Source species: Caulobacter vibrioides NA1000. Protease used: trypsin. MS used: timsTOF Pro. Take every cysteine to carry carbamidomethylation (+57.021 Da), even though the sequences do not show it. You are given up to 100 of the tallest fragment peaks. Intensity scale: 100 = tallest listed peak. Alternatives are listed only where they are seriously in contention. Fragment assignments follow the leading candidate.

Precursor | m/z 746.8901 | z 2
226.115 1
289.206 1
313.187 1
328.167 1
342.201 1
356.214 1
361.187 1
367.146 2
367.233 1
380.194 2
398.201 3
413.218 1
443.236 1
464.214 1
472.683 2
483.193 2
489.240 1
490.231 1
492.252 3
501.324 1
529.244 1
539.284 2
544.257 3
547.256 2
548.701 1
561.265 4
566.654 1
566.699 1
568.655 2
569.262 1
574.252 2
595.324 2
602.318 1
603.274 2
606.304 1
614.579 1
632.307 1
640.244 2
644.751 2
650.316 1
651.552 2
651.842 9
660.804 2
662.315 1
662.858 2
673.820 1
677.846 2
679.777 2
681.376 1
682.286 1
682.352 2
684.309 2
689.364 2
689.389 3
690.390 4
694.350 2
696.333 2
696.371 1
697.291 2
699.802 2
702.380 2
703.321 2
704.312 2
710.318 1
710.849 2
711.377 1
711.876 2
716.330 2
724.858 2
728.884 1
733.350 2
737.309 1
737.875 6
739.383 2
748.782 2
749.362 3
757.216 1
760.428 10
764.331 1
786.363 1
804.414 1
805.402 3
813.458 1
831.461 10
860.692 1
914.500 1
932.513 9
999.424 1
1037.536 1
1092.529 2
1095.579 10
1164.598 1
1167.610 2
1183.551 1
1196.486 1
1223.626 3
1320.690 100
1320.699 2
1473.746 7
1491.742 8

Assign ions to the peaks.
{"y(6)": 689.389, "y(7)": 760.428, "y(8)": 831.461, "y(9)": 932.513, "y(10)": 1095.579, "y(12)": 1223.626, "y(13)": 1320.690, "y(14)++": 711.377, "b(5)": 398.201, "b(6)": 561.265, "b(7)": 662.315, "b(8)": 733.350, "y(8)-H2O": 813.458, "y(9)-H2O": 914.500, "y(10)-H2O++": 539.284, "y(13)-H2O++": 651.842, "b(5)-H2O": 380.194, "b(9)-H2O": 786.363, "parent-H2O++": 737.875, "int. PGAYT": 490.231, "y(14)++ isotope": 711.876}

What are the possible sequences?
ATPGAYTAASTVNLR (very high, 99%)

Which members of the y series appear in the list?
y6, y7, y8, y9, y10, y12, y13 and y14.

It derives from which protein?
17 kDa surface antigen (CCNA_00359, A0A0H3C5P3), residues 159 to 173.

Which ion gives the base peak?
m/z 1320.690 = y(13); the last 13 residues (PGAYTAASTVNLR), charge 1+.